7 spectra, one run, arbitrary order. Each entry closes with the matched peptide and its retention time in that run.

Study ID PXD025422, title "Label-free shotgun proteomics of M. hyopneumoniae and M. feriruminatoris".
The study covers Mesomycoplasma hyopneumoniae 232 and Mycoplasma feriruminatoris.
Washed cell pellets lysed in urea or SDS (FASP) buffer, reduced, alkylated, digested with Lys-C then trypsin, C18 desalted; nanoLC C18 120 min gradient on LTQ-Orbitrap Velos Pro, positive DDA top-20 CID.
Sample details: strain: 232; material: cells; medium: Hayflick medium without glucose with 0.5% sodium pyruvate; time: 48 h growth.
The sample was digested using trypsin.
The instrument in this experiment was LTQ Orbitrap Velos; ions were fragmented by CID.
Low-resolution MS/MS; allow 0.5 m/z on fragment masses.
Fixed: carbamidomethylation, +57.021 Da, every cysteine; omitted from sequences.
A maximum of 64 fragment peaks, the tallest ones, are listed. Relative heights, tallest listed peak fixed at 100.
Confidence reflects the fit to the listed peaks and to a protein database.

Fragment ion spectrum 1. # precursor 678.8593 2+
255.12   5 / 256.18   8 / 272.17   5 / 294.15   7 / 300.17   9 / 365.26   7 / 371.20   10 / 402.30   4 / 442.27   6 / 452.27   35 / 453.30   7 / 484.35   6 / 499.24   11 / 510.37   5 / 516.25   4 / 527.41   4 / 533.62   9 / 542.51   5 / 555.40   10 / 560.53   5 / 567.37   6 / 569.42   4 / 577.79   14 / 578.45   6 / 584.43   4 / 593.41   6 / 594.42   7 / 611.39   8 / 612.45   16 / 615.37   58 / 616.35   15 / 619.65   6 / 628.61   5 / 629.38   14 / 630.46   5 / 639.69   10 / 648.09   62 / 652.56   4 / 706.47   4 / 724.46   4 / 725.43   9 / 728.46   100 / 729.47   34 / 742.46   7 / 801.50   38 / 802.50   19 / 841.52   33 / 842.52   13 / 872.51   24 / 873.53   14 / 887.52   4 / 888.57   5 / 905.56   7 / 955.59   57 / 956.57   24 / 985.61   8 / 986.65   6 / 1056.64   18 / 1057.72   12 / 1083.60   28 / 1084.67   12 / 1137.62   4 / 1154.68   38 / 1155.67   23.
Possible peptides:
- TTAQNILYSAFK	0.99
Annotated peaks:
255.12   5 "n/a" / 256.18   8 "b3-H2O" / 272.17   5 "n/a" / 294.15   7 "y2" / 300.17   9 "n/a" / 365.26   7 "y3" / 371.20   10 "n/a" / 402.30   4 "b4" / 442.27   6 "n/a" / 452.27   35 "y4" / 453.30   7 "y4 isotope" / 484.35   6 "n/a" / 499.24   11 "b5-NH3" / 510.37   5 "n/a" / 516.25   4 "b5" / 527.41   4 "n/a" / 533.62   9 "n/a" / 542.51   5 "y9++" / 555.40   10 "n/a" / 560.53   5 "n/a" / 567.37   6 "n/a" / 569.42   4 "n/a" / 577.79   14 "y10++" / 578.45   6 "n/a" / 584.43   4 "n/a" / 593.41   6 "n/a" / 594.42   7 "n/a" / 611.39   8 "b6-H2O" / 612.45   16 "n/a" / 615.37   58 "y5" / 616.35   15 "y5 isotope" / 619.65   6 "n/a" / 628.61   5 "n/a" / 629.38   14 "b6" / 630.46   5 "b6 isotope" / 639.69   10 "n/a" / 648.09   62 "n/a" / 652.56   4 "n/a" / 706.47   4 "n/a" / 724.46   4 "b7-H2O" / 725.43   9 "b7-NH3" / 728.46   100 "y6" / 729.47   34 "y6 isotope" / 742.46   7 "b7" / 801.50   38 "n/a" / 802.50   19 "n/a" / 841.52   33 "y7" / 842.52   13 "y7 isotope" / 872.51   24 "n/a" / 873.53   14 "n/a" / 887.52   4 "b8-H2O" / 888.57   5 "b8-NH3" / 905.56   7 "b8" / 955.59   57 "y8" / 956.57   24 "y8 isotope" / 985.61   8 "n/a" / 986.65   6 "n/a" / 1056.64   18 "n/a" / 1057.72   12 "n/a" / 1083.60   28 "y9" / 1084.67   12 "y9 isotope" / 1137.62   4 "y10-NH3" / 1154.68   38 "y10" / 1155.67   23 "y10 isotope".
Retention time: 83.4 min

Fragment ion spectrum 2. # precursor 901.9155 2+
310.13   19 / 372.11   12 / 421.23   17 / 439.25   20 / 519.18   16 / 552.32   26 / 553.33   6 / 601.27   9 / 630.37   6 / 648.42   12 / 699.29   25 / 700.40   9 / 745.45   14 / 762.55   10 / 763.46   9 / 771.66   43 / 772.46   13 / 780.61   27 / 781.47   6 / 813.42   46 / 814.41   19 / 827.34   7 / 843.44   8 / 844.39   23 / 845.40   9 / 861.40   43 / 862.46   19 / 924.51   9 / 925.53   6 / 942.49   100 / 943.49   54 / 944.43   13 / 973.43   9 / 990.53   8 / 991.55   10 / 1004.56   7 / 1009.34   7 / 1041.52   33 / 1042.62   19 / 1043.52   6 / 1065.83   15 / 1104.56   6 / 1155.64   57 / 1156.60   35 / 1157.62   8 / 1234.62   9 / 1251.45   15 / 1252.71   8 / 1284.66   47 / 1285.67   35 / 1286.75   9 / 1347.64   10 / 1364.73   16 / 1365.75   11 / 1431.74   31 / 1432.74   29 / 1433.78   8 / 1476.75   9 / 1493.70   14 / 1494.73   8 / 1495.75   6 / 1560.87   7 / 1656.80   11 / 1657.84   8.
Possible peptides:
- DQQFENVENFLEYK	0.99
Annotated peaks:
310.13   19 "y2" / 372.11   12 "b3" / 421.23   17 "y3-H2O" / 439.25   20 "y3" / 519.18   16 "b4" / 552.32   26 "y4" / 553.33   6 "y4 isotope" / 601.27   9 "n/a" / 630.37   6 "b5-H2O" / 648.42   12 "b5" / 699.29   25 "y5" / 700.40   9 "y5 isotope" / 745.45   14 "n/a" / 762.55   10 "n/a" / 763.46   9 "n/a" / 771.66   43 "n/a" / 772.46   13 "n/a" / 780.61   27 "y12++" / 781.47   6 "n/a" / 813.42   46 "y6" / 814.41   19 "y6 isotope" / 827.34   7 "n/a" / 843.44   8 "b7-H2O" / 844.39   23 "b7-NH3 or y13++" / 845.40   9 "n/a" / 861.40   43 "b7" / 862.46   19 "b7 isotope" / 924.51   9 "y7-H2O" / 925.53   6 "n/a" / 942.49   100 "y7" / 943.49   54 "y7 isotope" / 944.43   13 "n/a" / 973.43   9 "b8-NH3" / 990.53   8 "b8" / 991.55   10 "n/a" / 1004.56   7 "n/a" / 1009.34   7 "n/a" / 1041.52   33 "y8" / 1042.62   19 "y8 isotope" / 1043.52   6 "n/a" / 1065.83   15 "n/a" / 1104.56   6 "b9" / 1155.64   57 "y9" / 1156.60   35 "y9 isotope" / 1157.62   8 "n/a" / 1234.62   9 "b10-NH3" / 1251.45   15 "b10" / 1252.71   8 "n/a" / 1284.66   47 "y10" / 1285.67   35 "y10 isotope" / 1286.75   9 "n/a" / 1347.64   10 "b11-NH3" / 1364.73   16 "b11" / 1365.75   11 "b11 isotope" / 1431.74   31 "y11" / 1432.74   29 "y11 isotope" / 1433.78   8 "n/a" / 1476.75   9 "n/a" / 1493.70   14 "b12" / 1494.73   8 "b12 isotope" / 1495.75   6 "n/a" / 1560.87   7 "n/a" / 1656.80   11 "b13" / 1657.84   8 "b13 isotope".
Retention time: 93.2 min

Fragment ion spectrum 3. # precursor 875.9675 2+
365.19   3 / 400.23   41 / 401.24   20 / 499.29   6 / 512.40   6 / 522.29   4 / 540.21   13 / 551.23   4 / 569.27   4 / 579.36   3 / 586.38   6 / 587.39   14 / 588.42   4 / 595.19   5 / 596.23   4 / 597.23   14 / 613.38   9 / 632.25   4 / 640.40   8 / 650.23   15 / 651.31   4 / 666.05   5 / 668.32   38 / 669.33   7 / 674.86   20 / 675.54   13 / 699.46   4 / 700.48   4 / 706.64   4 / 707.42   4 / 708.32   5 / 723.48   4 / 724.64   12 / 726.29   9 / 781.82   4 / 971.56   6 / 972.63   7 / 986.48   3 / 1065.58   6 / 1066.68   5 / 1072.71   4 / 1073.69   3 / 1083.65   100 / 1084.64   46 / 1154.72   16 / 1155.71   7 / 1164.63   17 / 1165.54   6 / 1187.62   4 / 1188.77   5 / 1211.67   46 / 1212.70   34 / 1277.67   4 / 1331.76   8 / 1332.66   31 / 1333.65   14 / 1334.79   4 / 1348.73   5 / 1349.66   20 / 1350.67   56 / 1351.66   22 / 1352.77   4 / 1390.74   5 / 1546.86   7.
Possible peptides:
- TSDVHGAPLGNDILTLK	0.99
Annotated peaks:
365.19   3 "n/a" / 400.23   41 "n/a" / 401.24   20 "n/a" / 499.29   6 "n/a" / 512.40   6 "n/a" / 522.29   4 "b5-H2O" / 540.21   13 "b5" / 551.23   4 "n/a" / 569.27   4 "a6" / 579.36   3 "b6-H2O" / 586.38   6 "n/a" / 587.39   14 "y5" / 588.42   4 "y5 isotope" / 595.19   5 "n/a" / 596.23   4 "n/a" / 597.23   14 "b6" / 613.38   9 "n/a" / 632.25   4 "n/a" / 640.40   8 "a7" / 650.23   15 "b7-H2O" / 651.31   4 "n/a" / 666.05   5 "n/a" / 668.32   38 "b7" / 669.33   7 "b7 isotope" / 674.86   20 "y13++" / 675.54   13 "n/a" / 699.46   4 "n/a" / 700.48   4 "n/a" / 706.64   4 "n/a" / 707.42   4 "n/a" / 708.32   5 "n/a" / 723.48   4 "n/a" / 724.64   12 "y14++" / 726.29   9 "n/a" / 781.82   4 "y15++" / 971.56   6 "n/a" / 972.63   7 "n/a" / 986.48   3 "y9" / 1065.58   6 "y10-H2O" / 1066.68   5 "n/a" / 1072.71   4 "n/a" / 1073.69   3 "n/a" / 1083.65   100 "y10" / 1084.64   46 "y10 isotope" / 1154.72   16 "y11" / 1155.71   7 "y11 isotope" / 1164.63   17 "b12" / 1165.54   6 "b12 isotope" / 1187.62   4 "n/a" / 1188.77   5 "n/a" / 1211.67   46 "y12" / 1212.70   34 "y12 isotope" / 1277.67   4 "b13" / 1331.76   8 "y13-NH3" / 1332.66   31 "n/a" / 1333.65   14 "n/a" / 1334.79   4 "n/a" / 1348.73   5 "y13" / 1349.66   20 "n/a" / 1350.67   56 "n/a" / 1351.66   22 "n/a" / 1352.77   4 "n/a" / 1390.74   5 "b14" / 1546.86   7 "n/a".
Retention time: 71.0 min

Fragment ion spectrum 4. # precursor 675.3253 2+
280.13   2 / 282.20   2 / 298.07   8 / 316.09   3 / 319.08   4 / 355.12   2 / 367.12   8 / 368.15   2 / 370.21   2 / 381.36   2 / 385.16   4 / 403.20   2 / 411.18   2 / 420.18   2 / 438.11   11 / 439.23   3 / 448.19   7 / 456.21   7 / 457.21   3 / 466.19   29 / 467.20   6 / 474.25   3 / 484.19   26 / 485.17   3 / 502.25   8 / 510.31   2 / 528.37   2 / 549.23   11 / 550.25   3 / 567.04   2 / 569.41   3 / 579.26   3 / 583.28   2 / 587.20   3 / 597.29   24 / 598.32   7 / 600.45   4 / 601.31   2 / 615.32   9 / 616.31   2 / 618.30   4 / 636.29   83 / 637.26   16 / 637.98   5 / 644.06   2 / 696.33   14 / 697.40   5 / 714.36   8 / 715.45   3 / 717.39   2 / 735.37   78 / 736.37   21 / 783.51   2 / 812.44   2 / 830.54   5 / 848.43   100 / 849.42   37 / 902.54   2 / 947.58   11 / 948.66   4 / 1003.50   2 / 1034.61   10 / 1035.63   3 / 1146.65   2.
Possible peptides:
- EGESVIVSTEDGK	0.99
Annotated peaks:
280.13   2 "n/a" / 282.20   2 "n/a" / 298.07   8 "b3-H2O" / 316.09   3 "b3" / 319.08   4 "y3" / 355.12   2 "n/a" / 367.12   8 "n/a" / 368.15   2 "n/a" / 370.21   2 "n/a" / 381.36   2 "n/a" / 385.16   4 "b4-H2O" / 403.20   2 "b4" / 411.18   2 "n/a" / 420.18   2 "n/a" / 438.11   11 "n/a" / 439.23   3 "n/a" / 448.19   7 "y4" / 456.21   7 "n/a" / 457.21   3 "n/a" / 466.19   29 "n/a" / 467.20   6 "n/a" / 474.25   3 "n/a" / 484.19   26 "b5-H2O" / 485.17   3 "n/a" / 502.25   8 "b5" / 510.31   2 "n/a" / 528.37   2 "n/a" / 549.23   11 "y5" / 550.25   3 "y5 isotope" / 567.04   2 "n/a" / 569.41   3 "n/a" / 579.26   3 "n/a" / 583.28   2 "n/a" / 587.20   3 "n/a" / 597.29   24 "b6-H2O" / 598.32   7 "b6-H2O isotope" / 600.45   4 "n/a" / 601.31   2 "n/a" / 615.32   9 "b6" / 616.31   2 "b6 isotope" / 618.30   4 "y6-H2O" / 636.29   83 "y6" / 637.26   16 "y6 isotope" / 637.98   5 "n/a" / 644.06   2 "n/a" / 696.33   14 "b7-H2O" / 697.40   5 "b7-H2O isotope" / 714.36   8 "b7" / 715.45   3 "b7 isotope" / 717.39   2 "y7-H2O" / 735.37   78 "y7" / 736.37   21 "y7 isotope" / 783.51   2 "b8-H2O" / 812.44   2 "n/a" / 830.54   5 "n/a" / 848.43   100 "y8" / 849.42   37 "y8 isotope" / 902.54   2 "b9" / 947.58   11 "y9" / 948.66   4 "y9 isotope" / 1003.50   2 "n/a" / 1034.61   10 "y10" / 1035.63   3 "y10 isotope" / 1146.65   2 "n/a".
Retention time: 42.0 min

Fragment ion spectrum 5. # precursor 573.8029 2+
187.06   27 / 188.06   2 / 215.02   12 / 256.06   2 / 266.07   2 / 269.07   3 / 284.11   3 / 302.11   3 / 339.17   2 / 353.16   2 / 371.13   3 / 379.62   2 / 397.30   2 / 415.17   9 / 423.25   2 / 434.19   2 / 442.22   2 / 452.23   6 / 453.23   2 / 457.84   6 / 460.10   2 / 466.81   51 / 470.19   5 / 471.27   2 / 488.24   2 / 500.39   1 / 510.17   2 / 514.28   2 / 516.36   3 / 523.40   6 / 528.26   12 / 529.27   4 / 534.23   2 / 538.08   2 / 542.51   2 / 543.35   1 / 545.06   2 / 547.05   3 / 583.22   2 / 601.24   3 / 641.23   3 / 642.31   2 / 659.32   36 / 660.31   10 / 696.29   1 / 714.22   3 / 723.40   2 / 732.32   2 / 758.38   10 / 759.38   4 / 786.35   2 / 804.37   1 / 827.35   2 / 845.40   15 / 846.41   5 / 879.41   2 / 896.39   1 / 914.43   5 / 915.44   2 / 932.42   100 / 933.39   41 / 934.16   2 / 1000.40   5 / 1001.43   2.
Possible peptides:
- TISSVMIMHK	0.99
Annotated peaks:
187.06   27 "a2" / 188.06   2 "n/a" / 215.02   12 "b2" / 256.06   2 "n/a" / 266.07   2 "y2-H2O" / 269.07   3 "n/a" / 284.11   3 "n/a" / 302.11   3 "b3" / 339.17   2 "n/a" / 353.16   2 "n/a" / 371.13   3 "b4-H2O" / 379.62   2 "y6++" / 397.30   2 "n/a" / 415.17   9 "y3" / 423.25   2 "n/a" / 434.19   2 "n/a" / 442.22   2 "n/a" / 452.23   6 "n/a" / 453.23   2 "n/a" / 457.84   6 "n/a" / 460.10   2 "n/a" / 466.81   51 "y8++" / 470.19   5 "b5-H2O" / 471.27   2 "b5-H2O isotope" / 488.24   2 "n/a" / 500.39   1 "n/a" / 510.17   2 "n/a" / 514.28   2 "n/a" / 516.36   3 "n/a" / 523.40   6 "y9++" / 528.26   12 "y4" / 529.27   4 "y4 isotope" / 534.23   2 "n/a" / 538.08   2 "n/a" / 542.51   2 "n/a" / 543.35   1 "n/a" / 545.06   2 "n/a" / 547.05   3 "n/a" / 583.22   2 "n/a" / 601.24   3 "b6-H2O" / 641.23   3 "n/a" / 642.31   2 "n/a" / 659.32   36 "y5" / 660.31   10 "y5 isotope" / 696.29   1 "n/a" / 714.22   3 "n/a" / 723.40   2 "n/a" / 732.32   2 "b7" / 758.38   10 "y6" / 759.38   4 "y6 isotope" / 786.35   2 "n/a" / 804.37   1 "n/a" / 827.35   2 "n/a" / 845.40   15 "y7" / 846.41   5 "n/a" / 879.41   2 "n/a" / 896.39   1 "n/a" / 914.43   5 "y8-H2O" / 915.44   2 "n/a" / 932.42   100 "y8" / 933.39   41 "y8 isotope" / 934.16   2 "n/a" / 1000.40   5 "b9" / 1001.43   2 "b9 isotope".
Retention time: 51.2 min

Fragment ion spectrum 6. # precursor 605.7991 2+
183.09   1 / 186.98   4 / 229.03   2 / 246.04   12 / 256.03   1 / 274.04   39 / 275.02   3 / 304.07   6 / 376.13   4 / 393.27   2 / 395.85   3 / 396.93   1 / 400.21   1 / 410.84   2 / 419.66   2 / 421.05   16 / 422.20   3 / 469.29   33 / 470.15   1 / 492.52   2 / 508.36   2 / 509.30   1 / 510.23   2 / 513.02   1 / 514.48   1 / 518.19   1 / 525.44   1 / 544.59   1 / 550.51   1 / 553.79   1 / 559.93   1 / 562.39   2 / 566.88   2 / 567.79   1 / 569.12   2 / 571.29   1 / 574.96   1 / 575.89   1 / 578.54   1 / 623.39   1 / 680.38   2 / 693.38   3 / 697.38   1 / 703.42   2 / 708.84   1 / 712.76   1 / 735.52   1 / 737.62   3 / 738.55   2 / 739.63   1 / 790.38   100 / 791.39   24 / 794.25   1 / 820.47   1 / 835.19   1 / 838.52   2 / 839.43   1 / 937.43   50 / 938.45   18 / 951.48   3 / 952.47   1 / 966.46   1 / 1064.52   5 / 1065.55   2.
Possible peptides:
- SWFPNADFVK	0.99
Annotated peaks:
183.09   1 "n/a" / 186.98   4 "n/a" / 229.03   2 "n/a" / 246.04   12 "y2 or a2" / 256.03   1 "n/a" / 274.04   39 "b2" / 275.02   3 "n/a" / 304.07   6 "n/a" / 376.13   4 "y3-NH3" / 393.27   2 "n/a" / 395.85   3 "y7++" / 396.93   1 "n/a" / 400.21   1 "n/a" / 410.84   2 "n/a" / 419.66   2 "n/a" / 421.05   16 "b3" / 422.20   3 "b3 isotope" / 469.29   33 "y8++" / 470.15   1 "n/a" / 492.52   2 "n/a" / 508.36   2 "n/a" / 509.30   1 "n/a" / 510.23   2 "n/a" / 513.02   1 "n/a" / 514.48   1 "n/a" / 518.19   1 "n/a" / 525.44   1 "n/a" / 544.59   1 "n/a" / 550.51   1 "n/a" / 553.79   1 "n/a" / 559.93   1 "n/a" / 562.39   2 "n/a" / 566.88   2 "n/a" / 567.79   1 "n/a" / 569.12   2 "n/a" / 571.29   1 "n/a" / 574.96   1 "n/a" / 575.89   1 "n/a" / 578.54   1 "n/a" / 623.39   1 "n/a" / 680.38   2 "n/a" / 693.38   3 "y6" / 697.38   1 "n/a" / 703.42   2 "n/a" / 708.84   1 "n/a" / 712.76   1 "n/a" / 735.52   1 "n/a" / 737.62   3 "n/a" / 738.55   2 "n/a" / 739.63   1 "n/a" / 790.38   100 "y7" / 791.39   24 "y7 isotope" / 794.25   1 "n/a" / 820.47   1 "n/a" / 835.19   1 "n/a" / 838.52   2 "n/a" / 839.43   1 "n/a" / 937.43   50 "y8" / 938.45   18 "y8 isotope" / 951.48   3 "n/a" / 952.47   1 "n/a" / 966.46   1 "n/a" / 1064.52   5 "b9" / 1065.55   2 "b9 isotope".
Retention time: 84.5 min

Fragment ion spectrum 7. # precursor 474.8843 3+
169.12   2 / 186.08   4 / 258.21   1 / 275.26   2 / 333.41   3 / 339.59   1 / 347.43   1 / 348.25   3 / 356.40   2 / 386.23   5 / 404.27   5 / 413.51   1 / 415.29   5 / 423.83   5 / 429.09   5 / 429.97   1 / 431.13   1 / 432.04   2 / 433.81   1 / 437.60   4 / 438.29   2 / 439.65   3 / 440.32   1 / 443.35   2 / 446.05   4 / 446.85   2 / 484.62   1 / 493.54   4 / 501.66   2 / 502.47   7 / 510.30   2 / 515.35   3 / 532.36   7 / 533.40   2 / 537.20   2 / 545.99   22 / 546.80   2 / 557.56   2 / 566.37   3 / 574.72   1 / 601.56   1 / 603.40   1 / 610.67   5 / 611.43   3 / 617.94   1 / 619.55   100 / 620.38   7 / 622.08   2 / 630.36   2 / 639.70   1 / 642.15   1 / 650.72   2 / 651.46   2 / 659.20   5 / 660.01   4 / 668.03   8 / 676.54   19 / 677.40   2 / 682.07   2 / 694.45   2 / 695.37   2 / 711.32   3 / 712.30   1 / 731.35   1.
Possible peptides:
- ANFSHGNYQEQK	0.99
Annotated peaks:
169.12   2 "n/a" / 186.08   4 "b2" / 258.21   1 "n/a" / 275.26   2 "n/a" / 333.41   3 "b3" / 339.59   1 "n/a" / 347.43   1 "n/a" / 348.25   3 "n/a" / 356.40   2 "n/a" / 386.23   5 "y3-H2O" / 404.27   5 "y3" / 413.51   1 "n/a" / 415.29   5 "n/a" / 423.83   5 "n/a" / 429.09   5 "n/a" / 429.97   1 "n/a" / 431.13   1 "n/a" / 432.04   2 "n/a" / 433.81   1 "n/a" / 437.60   4 "n/a" / 438.29   2 "n/a" / 439.65   3 "n/a" / 440.32   1 "n/a" / 443.35   2 "n/a" / 446.05   4 "n/a" / 446.85   2 "n/a" / 484.62   1 "n/a" / 493.54   4 "n/a" / 501.66   2 "n/a" / 502.47   7 "y8++" / 510.30   2 "n/a" / 515.35   3 "y4-NH3" / 532.36   7 "y4" / 533.40   2 "y4 isotope" / 537.20   2 "n/a" / 545.99   22 "y9++" / 546.80   2 "n/a" / 557.56   2 "n/a" / 566.37   3 "n/a" / 574.72   1 "n/a" / 601.56   1 "n/a" / 603.40   1 "n/a" / 610.67   5 "n/a" / 611.43   3 "n/a" / 617.94   1 "n/a" / 619.55   100 "y10++" / 620.38   7 "n/a" / 622.08   2 "n/a" / 630.36   2 "n/a" / 639.70   1 "n/a" / 642.15   1 "n/a" / 650.72   2 "n/a" / 651.46   2 "n/a" / 659.20   5 "n/a" / 660.01   4 "n/a" / 668.03   8 "n/a" / 676.54   19 "y11++" / 677.40   2 "n/a" / 682.07   2 "n/a" / 694.45   2 "n/a" / 695.37   2 "y5" / 711.32   3 "n/a" / 712.30   1 "n/a" / 731.35   1 "n/a".
Retention time: 25.4 min